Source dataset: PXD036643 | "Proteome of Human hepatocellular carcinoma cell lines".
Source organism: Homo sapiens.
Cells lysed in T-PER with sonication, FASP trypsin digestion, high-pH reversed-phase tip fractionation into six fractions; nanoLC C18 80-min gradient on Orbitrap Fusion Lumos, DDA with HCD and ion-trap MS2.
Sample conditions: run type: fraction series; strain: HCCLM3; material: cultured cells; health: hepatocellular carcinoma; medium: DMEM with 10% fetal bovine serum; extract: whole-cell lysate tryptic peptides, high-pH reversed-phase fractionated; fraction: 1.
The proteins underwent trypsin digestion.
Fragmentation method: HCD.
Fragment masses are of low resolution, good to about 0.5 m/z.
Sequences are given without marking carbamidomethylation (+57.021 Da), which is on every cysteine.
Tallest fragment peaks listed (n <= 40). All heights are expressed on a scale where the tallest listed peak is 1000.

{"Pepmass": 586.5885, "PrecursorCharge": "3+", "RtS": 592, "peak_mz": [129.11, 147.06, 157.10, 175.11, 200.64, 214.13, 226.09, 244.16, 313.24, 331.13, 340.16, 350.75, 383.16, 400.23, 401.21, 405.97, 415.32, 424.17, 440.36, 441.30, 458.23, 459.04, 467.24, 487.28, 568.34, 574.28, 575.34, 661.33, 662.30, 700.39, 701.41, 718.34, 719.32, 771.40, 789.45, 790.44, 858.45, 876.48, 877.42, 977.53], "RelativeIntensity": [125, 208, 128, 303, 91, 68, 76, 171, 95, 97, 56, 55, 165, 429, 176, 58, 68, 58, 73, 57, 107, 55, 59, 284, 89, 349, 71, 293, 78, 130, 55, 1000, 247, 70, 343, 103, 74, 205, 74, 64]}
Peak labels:
- 400.23: y4
- 200.64: y4(2+)
- 487.28: y5
- 574.28: y6
- 661.33: y7
- 718.34: y8
- 789.45: y9
- 876.48: y10
- 977.53: y11
- 383.16: y4-NH3
- 700.39: y8-H2O
- 771.40: y9-H2O
- 858.45: y10-H2O
- 147.06: a2
- 157.10: b2-H2O or y1-H2O
- 175.11: y1 or b2
- 244.16: y5(2+) or b3-H2O
- 331.13: b4-H2O or y7(2+)
- 575.34: y6 isotope
- 662.30: y7 isotope
- 719.32: y8 isotope
- 790.44: y9 isotope
- 877.42: y10 isotope
Top hit: SSSSGSGSGSTSAGSSSPGAR, firm
Modifications: none
Calculated monoisotopic mass: 1756.7460 Da
Precursor error: -1.3 ppm
Share of listed intensity explained: 79%
Organism: Homo sapiens
Observed mass: 1756.744 Da
Stretches of unproven order: S1-S10, P18-R21